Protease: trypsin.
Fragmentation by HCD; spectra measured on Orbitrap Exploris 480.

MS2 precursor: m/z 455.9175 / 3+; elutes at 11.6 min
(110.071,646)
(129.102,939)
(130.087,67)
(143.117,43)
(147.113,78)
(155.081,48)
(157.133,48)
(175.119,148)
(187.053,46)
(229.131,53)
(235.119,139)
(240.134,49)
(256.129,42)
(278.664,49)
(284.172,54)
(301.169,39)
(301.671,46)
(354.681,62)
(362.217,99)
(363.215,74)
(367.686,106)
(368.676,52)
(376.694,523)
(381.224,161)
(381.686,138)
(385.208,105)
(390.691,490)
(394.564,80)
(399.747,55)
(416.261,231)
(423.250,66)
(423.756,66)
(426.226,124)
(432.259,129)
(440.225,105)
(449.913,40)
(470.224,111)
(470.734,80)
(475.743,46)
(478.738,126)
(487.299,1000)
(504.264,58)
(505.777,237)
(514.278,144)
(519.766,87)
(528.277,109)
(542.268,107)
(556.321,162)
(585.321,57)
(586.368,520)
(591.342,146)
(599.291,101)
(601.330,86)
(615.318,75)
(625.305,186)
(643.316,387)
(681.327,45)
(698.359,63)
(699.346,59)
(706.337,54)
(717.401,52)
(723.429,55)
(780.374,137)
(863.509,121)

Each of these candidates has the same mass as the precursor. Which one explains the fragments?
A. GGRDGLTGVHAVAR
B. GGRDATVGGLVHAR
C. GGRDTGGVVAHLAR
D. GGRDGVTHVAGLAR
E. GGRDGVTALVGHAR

Which one? D, GGRDGVTHVAGLAR. Matched b and y ions by option: 3 for A, 1 for B, 3 for C, 12 for D and 5 for E.

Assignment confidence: 99%
Identified fragments:
ion	m/z
y1	175.12
y4	416.26
y5	487.30
y6	586.37
y7	723.43
y7 2+	362.22
b6	542.27
b7	643.32
b8	780.37
b8 2+	390.69
b9 2+	440.23
b10 2+	475.74
y2-NH3	229.13
b7-H2O	625.31
b8-H2O 2+	381.69
a7	615.32
precursor-H2O 3+	449.91
imm. H	110.07